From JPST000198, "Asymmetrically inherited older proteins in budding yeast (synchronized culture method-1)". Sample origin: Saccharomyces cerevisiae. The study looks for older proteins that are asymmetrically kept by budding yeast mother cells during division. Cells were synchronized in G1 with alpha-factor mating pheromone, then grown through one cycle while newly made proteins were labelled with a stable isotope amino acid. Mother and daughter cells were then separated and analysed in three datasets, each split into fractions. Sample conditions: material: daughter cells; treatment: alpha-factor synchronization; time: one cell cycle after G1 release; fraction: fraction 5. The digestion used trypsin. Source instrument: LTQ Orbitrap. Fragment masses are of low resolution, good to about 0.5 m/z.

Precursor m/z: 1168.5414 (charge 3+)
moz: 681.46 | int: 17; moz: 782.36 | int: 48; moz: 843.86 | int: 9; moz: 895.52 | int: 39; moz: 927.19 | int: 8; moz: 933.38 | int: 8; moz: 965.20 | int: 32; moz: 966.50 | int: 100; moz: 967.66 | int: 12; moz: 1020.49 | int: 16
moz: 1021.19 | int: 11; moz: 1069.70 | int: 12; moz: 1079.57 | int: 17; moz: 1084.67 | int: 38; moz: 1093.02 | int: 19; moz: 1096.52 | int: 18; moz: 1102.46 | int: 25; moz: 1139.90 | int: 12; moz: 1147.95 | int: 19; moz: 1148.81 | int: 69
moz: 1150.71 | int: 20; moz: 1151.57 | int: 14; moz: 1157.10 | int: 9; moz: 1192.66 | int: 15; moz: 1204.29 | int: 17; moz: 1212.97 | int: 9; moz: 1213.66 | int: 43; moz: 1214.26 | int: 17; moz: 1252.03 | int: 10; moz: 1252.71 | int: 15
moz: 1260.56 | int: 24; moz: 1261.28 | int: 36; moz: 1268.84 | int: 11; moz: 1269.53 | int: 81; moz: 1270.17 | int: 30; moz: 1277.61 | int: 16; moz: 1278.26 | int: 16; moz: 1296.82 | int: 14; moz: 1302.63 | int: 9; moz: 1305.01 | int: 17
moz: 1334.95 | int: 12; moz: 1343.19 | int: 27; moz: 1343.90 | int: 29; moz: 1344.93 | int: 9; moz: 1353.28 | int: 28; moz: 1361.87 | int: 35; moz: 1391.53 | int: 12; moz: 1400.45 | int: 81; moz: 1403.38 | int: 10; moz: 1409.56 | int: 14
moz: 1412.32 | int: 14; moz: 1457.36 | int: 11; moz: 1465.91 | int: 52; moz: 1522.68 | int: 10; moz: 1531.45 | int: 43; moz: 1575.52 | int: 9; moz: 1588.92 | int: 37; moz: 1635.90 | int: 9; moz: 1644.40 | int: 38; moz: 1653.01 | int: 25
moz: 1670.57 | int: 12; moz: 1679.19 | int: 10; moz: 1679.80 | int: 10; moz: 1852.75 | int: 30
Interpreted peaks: y5 = 681.46; y6 +T = 782.36; y7 +L = 895.52; y8 +A = 966.50; y9 +I = 1079.57; y10 +L = 1192.66; y14²⁺ = 843.86; y16²⁺ +NQ = 965.20; y18²⁺ +QQ = 1093.02; y20²⁺ +LQ = 1213.66; y21²⁺ +Q = 1277.61; y22²⁺ +M = 1343.19; y23²⁺ +N = 1400.45; y24²⁺ +M = 1465.91; y25²⁺ +M = 1531.45; y26²⁺ +D = 1588.92; y27²⁺ +Q = 1653.01; y27³⁺ = 1102.46; b13 = 1575.52; b20²⁺ = 1212.97; b21²⁺ +I = 1269.53; b22²⁺ +A = 1305.01; b23²⁺ +L = 1361.87; b24²⁺ +T = 1412.32; b28²⁺ = 1679.19; b8-NH3 = 933.38; b11-NH3 = 1302.63; b21-H2O²⁺ = 1260.56; b24-H2O²⁺ = 1403.38; y8 M+1 = 967.66
Hits: {"AQQDMMNMQLQQQNQHQNDLIALTNQYEK": "almost certain"}
Modifications: none; Elemental formula: C144H231N45O51S3; Calculated mass: 3502.6028 Da; Backbone bonds with an ion: 18 of 28; Species: Saccharomyces cerevisiae